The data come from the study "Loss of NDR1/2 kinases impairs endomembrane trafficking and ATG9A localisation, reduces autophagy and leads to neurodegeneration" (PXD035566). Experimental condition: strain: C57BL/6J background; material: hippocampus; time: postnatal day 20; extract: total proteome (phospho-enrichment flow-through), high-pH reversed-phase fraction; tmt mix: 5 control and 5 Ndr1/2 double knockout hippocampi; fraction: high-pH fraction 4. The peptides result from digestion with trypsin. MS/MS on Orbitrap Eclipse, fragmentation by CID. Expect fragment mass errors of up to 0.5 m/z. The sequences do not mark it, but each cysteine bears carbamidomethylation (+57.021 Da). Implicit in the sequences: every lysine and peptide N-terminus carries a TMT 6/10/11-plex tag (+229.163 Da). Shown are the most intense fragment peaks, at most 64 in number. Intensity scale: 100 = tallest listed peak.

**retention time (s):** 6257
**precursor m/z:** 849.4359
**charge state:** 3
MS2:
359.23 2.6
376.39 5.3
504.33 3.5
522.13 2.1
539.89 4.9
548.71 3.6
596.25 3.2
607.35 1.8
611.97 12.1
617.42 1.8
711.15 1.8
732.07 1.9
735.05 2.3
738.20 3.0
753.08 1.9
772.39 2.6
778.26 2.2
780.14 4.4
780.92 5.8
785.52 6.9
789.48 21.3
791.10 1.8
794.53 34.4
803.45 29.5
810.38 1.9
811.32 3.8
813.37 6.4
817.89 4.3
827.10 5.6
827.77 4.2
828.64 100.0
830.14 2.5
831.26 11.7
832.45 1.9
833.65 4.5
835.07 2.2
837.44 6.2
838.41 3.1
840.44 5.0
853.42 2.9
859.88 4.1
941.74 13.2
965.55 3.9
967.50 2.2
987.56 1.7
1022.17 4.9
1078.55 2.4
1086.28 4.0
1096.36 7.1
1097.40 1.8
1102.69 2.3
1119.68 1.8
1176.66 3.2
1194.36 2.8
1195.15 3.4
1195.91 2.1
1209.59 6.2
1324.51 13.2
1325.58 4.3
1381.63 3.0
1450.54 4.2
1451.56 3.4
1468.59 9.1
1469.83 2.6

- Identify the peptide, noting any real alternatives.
  ETFMDNEIDGSHLPNLQK
Posterior probability: 99%

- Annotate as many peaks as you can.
  828.64 y5
794.53 b12-H2O++
803.45 b12++
941.74 y6
1324.51 b9
611.97 y9++
1468.59 b11
1096.36 b7
1209.59 b8
376.39 y1
1022.17 b16++
1325.58 b9 isotope
859.88 b13++
965.55 b15++
504.33 y2
1381.63 b10
853.42 b5
735.05 b11++
967.50 b6
1097.40 b7 isotope
617.42 y3
607.35 b3

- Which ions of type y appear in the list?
  y1, y2, y3, y5, y6 and y9.